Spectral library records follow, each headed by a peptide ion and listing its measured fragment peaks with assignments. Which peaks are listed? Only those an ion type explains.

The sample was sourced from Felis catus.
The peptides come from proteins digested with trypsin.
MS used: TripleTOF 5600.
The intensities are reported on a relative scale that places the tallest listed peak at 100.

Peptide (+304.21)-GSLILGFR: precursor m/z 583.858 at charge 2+
158.095 30 y1-NH3+
175.121 100 y1+
305.163 24 y2-NH3+
305.212 38 whole tag
362.185 31 y3-NH3+
362.232 30 b1+
449.259 21 b2+
475.270 17 y4-NH3+
492.296 33 y4+
534.358 18 a3+
544.336 17 b3-H2O+
562.350 73 b3+
675.425 56 b4+
788.522 17 b5+
805.498 18 y7+
Reliability: 99%

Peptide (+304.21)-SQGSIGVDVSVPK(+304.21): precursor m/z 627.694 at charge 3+
215.103 3 int VD
272.125 6 int GVD
305.211 8 whole tag
392.240 9 b1+
451.315 27 y1+
502.293 3 b2-H2O+
520.302 10 b2+
530.355 3 y2-H2O+
548.369 100 y2+
577.316 7 b3+
646.346 3 b4-H2O+
664.352 34 b4+
734.477 3 y4+
749.445 4 a5+
759.421 4 b5-H2O+
777.437 18 b5+
834.459 4 b6+
933.535 8 b7+
1048.542 12 b8+
1216.646 6 b10-H2O+
1217.625 7 b10-NH3+
Reliability: 99%

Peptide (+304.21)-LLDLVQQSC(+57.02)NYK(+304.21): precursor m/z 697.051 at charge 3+
136.078 14 Imm-Y
305.211 16 whole tag
342.201 5 int LDL
418.297 32 b1+
451.311 53 y1+
531.379 26 b2+
614.376 15 y2+
646.404 100 b3+
711.385 5 y3-NH3+
728.419 6 y3+
759.497 11 b4+
858.571 15 b5+
888.466 5 y4+
975.500 7 y5+
986.609 9 b6+
1103.551 4 y6+
Reliability: 99%

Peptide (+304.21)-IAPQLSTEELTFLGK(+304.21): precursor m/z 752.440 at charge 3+
215.138 7 int LT
226.117 23 int PQ
305.209 21 whole tag
339.205 14 int PQL
360.139 8 int TEE
390.299 10 a1+
418.293 84 b1+
451.319 26 y1+
489.332 100 b2+
508.341 90 y2+
621.428 36 y3+
714.448 6 b4+
768.487 17 y4+
827.526 10 b5+
869.534 19 y5+
914.577 13 b6+
997.610 9 b7-H2O+
1144.647 8 b8+
1273.674 13 b9+
Reliability: 99%